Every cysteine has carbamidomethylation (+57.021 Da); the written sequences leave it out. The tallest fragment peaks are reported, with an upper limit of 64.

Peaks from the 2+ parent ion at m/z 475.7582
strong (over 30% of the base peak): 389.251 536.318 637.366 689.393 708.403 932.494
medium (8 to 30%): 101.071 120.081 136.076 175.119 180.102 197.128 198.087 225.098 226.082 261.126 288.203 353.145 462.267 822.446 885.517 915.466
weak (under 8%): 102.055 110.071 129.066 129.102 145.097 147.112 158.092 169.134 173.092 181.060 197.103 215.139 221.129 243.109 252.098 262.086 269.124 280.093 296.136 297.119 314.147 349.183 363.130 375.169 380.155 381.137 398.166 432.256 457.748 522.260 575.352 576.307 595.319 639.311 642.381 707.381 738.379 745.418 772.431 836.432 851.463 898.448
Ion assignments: 175.119 -> y1, 288.203 -> y2, 389.251 -> y3, 536.318 -> y4, 637.366 -> y5, 708.403 -> y6, 822.446 -> y7, 243.109 -> b2, 314.147 -> b3, 158.092 -> y1-NH3, 225.098 -> b2-H2O, 226.082 -> b2-NH3, 296.136 -> b3-H2O, 297.119 -> b3-NH3, 398.166 -> b4-NH3, 101.071 -> a1, 145.097 -> int(AT-CO), 173.092 -> int(AT), 197.128 -> int(TL-H2O), 215.139 -> int(TL), 120.081 -> imm. F
Call: QNATFTLR 99%
PTMs: none
Molecular formula: C41H67N13O13
Calculated monoisotopic mass: 949.4981 Da
Error: +3.9 ppm
Cleavages seen: 7 of 7
Residues whose order the peaks leave open: none

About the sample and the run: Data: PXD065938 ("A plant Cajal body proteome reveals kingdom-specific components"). Sample source (organism): Nicotiana benthamiana. Conditions of this sample: material: leaf nuclear fractions and isolated Cajal bodies; extract: fluorescence-activated sorted nuclei and particles, crosslink reversed; method: label-free, Orbitrap Exploris 480, top20 HCD; pooled peak list. Protease for the digest: trypsin. Fragment m/z values are singly charged equivalents where a charge could be assigned, and as recorded otherwise.